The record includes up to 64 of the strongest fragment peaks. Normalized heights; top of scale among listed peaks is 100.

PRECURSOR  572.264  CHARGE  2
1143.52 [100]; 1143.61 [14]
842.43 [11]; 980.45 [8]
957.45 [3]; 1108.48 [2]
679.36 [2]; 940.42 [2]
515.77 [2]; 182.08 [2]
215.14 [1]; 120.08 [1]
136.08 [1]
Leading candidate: GEDGSRRFGY (fairly confident)
Calculated monoisotopic mass: 1142.5105 Da | Share of listed intensity explained: 80% | Precursor neutral mass: 1142.513 Da | Stretches of unproven order: G1-E2, G4-G9
Peaks accounted for: 182.08: y1; 842.43: y7; 957.45: y8; 940.42: y8-NH3; 1143.52: parent; 120.08: F immonium; 136.08: Y immonium

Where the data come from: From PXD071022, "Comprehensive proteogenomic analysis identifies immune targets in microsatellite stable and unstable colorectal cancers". The sample material stems from Homo sapiens. The sample: material: primary tumor tissue (large intestine); clinical group: colorectal adenocarcinoma; extract: HLA class I peptides (W6/32 immunoprecipitation). The analysis was done without digesting the sample with a protease. Spectrometer: Orbitrap Ascend.